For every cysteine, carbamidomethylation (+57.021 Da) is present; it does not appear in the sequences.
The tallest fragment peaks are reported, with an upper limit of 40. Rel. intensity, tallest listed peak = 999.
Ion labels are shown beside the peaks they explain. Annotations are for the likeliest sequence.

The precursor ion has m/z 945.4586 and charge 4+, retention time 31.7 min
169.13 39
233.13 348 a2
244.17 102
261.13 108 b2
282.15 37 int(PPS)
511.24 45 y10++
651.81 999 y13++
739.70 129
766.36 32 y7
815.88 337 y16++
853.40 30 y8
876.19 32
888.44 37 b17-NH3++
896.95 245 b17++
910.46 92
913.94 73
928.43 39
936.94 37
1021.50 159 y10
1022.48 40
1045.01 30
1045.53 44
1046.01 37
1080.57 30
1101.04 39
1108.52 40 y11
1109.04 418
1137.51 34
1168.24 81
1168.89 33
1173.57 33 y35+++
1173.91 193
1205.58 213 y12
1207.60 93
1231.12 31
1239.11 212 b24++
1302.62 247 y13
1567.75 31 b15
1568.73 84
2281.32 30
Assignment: M[Oxidation]IPPSSPREDGVDGLPKEAVGAEQPPSPASTSSQESK (90%)
Modified residues: oxidation on M1
Theoretical neutral mass: 3777.8003 Da
Precursor error: +1.3 ppm
Matched intensity: 64%
Bond coverage: 10 of 36
From protein: SH3 and cysteine-rich domain-containing protein (STAC, Q99469)
Protein positions: 1-37
Taxon: Homo sapiens
Observed mass: 3777.805 Da

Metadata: The specimen is from Homo sapiens. Digestion: trypsin. Fragmentation by HCD.